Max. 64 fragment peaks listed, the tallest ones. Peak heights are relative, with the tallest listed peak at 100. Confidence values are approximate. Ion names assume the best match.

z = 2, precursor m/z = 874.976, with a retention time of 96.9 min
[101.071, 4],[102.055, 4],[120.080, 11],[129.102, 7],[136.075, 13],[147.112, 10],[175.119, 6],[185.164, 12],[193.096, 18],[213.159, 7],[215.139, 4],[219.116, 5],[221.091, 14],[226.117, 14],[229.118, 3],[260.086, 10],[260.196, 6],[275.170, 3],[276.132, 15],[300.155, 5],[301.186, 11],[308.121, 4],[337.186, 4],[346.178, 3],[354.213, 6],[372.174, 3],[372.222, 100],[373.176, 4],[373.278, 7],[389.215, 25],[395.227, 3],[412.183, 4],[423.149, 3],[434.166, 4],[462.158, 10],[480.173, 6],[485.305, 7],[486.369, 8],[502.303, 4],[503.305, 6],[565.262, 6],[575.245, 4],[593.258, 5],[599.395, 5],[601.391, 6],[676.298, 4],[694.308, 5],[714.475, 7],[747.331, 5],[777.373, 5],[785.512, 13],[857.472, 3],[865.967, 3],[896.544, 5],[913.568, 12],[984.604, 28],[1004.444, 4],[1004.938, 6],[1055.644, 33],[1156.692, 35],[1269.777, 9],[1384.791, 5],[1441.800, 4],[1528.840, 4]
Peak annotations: 147.112 [y1 +K] | 260.196 [y2 +L] | 373.278 [y3 +L] | 486.369 [y4 +L] | 601.391 [y5 +D] | 714.475 [y6 +L] | 785.512 [y7 +A] | 913.568 [y8 +Q] | 984.604 [y9 +A] | 1055.644 [y10 +A] | 1156.692 [y11 +T] | 1269.777 [y12 +L] | 1384.791 [y13 +D] | 1441.800 [y14 +G] | 1528.840 [y15 +S] | 221.091 [b2 +GY] | 308.121 [b3 +S] | 480.173 [b5 +GD] | 593.258 [b6 +L] | 694.308 [b7 +T] | 129.102 [y1-H2O] | 896.544 [y8-NH3] | 462.158 [b5-H2O] | 575.245 [b6-H2O] | 676.298 [b7-H2O] | 747.331 [b8-H2O] | 193.096 [a2] | 565.262 [a6] | 865.967 [parent-H2O++] | 215.139 [internal-LT] | 229.118 [internal-DL] | 260.086 [internal-SGD] | 300.155 [internal-ALD] | 423.149 [internal-YSGD] | 101.071 [imm(Q)] | 136.075 [imm(Y)]
Peptide call: GYSGDLTAAQALDLLLK
Confidence in the match: 99%
Alternative assignments: n/a
Calculated monoisotopic mass: 1747.9356 Da
Matched intensity: 53%
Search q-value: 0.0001
Observed mass: 1747.937 Da
Residues the ladder does not order: G1-Y2

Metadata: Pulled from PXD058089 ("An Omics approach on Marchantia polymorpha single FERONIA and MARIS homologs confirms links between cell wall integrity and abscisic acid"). The analysed material came from Marchantia polymorpha. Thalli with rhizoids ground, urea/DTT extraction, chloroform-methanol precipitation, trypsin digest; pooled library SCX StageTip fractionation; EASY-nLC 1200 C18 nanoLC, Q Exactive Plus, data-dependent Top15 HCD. Recorded for this sample: run type: fraction series; material: thallus with rhizoids; pooled conditions: Tak-1, Tak-2, Mpfer-1, Mpmri-1; extract: strong cation exchange fractionation; fraction: SCX fraction 7. Digested with trypsin. Spectra were acquired by HCD fragmentation; the instrument was Q Exactive Plus.